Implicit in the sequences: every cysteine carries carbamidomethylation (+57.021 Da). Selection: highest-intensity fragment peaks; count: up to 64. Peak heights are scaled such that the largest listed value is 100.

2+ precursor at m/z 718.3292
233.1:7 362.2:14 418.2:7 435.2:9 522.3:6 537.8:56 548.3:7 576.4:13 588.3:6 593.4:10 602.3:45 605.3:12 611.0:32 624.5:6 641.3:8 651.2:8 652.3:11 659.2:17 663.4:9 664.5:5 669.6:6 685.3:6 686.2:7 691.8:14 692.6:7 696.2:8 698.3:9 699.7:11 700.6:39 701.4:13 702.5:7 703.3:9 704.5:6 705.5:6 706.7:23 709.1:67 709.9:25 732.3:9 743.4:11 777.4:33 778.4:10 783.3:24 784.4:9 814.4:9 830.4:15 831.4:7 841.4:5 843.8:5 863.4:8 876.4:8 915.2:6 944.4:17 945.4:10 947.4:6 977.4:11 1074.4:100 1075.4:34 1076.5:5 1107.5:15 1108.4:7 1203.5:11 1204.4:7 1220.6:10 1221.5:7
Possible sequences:
#1 TMEPTVNDIEMR [confident]
Mods: none
Theoretical neutral mass: 1434.6483 Da
Share of listed intensity explained: 49%
Bonds covered: 8 of 11
Observed mass: 1434.644 Da
Stretches of unproven order: T1-M2, E10-R12
Fragment matches:
233.1,b2
362.2,b3
418.2,y3-NH3
435.2,y3
537.8,y9++
548.3,y4
593.4,y10-H2O++
602.3,y10++
641.3,b6-H2O
659.2,b6
663.4,y5
709.1,prec-H2O++
777.4,y6
778.4,y6 M+1
876.4,y7
977.4,y8
1074.4,y9
1075.4,y9 M+1
1203.5,y10
1204.4,y10 M+1

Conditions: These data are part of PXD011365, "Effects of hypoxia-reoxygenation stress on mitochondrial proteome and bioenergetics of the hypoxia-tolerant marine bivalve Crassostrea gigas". The sample under study is from Magallana gigas. Gill mitochondria isolated; total proteins separated by 1D PAGE and in-gel trypsin digested (LTQ Orbitrap Classic), or phosphoproteins enriched with Pro-Q Diamond, short 1D PAGE cleanup, in-gel digestion, StageTips; C18 nanoLC, data-dependent CID MS/MS on LTQ Orbitrap Velos. Sample details: material: gill mitochondria; extract: phosphoprotein-enriched mitochondrial proteins. The proteins had been digested by trypsin. Fragments were measured at unit resolution, so match them within 0.5 m/z.